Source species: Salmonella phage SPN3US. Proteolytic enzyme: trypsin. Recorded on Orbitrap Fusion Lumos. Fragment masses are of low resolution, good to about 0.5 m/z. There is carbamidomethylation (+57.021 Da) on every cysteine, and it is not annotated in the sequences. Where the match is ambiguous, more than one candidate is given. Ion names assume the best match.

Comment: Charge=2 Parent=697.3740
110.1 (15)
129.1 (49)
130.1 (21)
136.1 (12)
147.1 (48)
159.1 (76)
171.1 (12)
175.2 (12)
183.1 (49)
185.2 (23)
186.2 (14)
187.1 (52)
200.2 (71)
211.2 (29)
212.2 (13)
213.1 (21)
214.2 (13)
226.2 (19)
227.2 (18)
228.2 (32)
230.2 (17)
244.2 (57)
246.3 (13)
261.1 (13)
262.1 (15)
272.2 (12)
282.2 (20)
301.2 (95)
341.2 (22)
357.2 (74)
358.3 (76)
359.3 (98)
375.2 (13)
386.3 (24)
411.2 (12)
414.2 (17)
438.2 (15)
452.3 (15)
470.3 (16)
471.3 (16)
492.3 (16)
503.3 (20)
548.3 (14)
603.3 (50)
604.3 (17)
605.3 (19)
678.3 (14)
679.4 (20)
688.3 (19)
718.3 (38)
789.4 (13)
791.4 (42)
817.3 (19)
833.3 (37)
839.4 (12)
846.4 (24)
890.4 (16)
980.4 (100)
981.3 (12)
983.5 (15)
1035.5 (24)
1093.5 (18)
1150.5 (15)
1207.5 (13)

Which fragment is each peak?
[(147.1, "y1"), (262.1, "y2"), (359.3, "y3"), (603.3, "y5"), (186.2, "b2"), (386.3, "b4"), (678.3, "b6"), (791.4, "b7"), (1035.5, "b9"), (129.1, "y1-18"), (244.2, "y2-18"), (341.2, "y3-18"), (358.3, "a4"), (688.3, "precursor-18^2+"), (136.1, "imm Y"), (604.3, "y5 isotope")]

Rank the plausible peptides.
KGSIEYIPFPDK
Confidence: 98%
Lower-ranked matches: none in contention

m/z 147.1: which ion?
m/z 147.1 corresponds to y1, i.e. the last residue (K), charge 1+.